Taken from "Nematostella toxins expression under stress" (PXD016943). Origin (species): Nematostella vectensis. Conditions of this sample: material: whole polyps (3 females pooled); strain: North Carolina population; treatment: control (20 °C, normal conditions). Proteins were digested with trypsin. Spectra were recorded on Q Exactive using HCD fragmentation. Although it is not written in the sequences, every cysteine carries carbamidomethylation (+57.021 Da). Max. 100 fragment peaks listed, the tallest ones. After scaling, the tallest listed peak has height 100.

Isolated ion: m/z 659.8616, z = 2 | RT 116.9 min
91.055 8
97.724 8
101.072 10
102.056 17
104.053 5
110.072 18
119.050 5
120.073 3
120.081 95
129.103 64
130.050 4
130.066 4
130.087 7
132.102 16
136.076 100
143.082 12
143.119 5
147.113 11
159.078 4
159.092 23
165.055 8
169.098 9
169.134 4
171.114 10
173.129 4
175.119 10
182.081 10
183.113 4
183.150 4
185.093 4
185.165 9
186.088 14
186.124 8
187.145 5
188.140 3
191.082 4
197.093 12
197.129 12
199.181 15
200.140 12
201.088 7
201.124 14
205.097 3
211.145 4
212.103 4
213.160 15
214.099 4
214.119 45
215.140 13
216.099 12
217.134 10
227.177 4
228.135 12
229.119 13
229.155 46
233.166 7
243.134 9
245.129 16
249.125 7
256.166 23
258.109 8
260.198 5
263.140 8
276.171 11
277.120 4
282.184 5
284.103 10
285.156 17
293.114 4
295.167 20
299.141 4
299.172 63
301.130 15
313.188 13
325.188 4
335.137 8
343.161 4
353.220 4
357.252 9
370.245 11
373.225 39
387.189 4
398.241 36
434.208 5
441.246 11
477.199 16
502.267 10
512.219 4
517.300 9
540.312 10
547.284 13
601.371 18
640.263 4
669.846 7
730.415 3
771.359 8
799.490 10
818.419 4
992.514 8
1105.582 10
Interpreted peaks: 132.102 y1+, 229.155 y2+, 357.252 y3+, 601.371 y5+, 730.415 y6+, 992.514 y8+, 214.119 b2+, 211.145 y2-H2O+, 197.093 b2-NH3+, 186.124 a2+, 343.161 int(NID), 373.225 int(PFK), 502.267 int(EPFK), 102.056 Imm-E, 120.081 Imm-F
Ranked matches: {"VNIDFEPFKPI": "99%"}
Mods: none
Chemical formula: C64H95N13O17
Mass error: +8.9 ppm
Protein's organism: Nematostella vectensis
Neutral mass: 1317.709 Da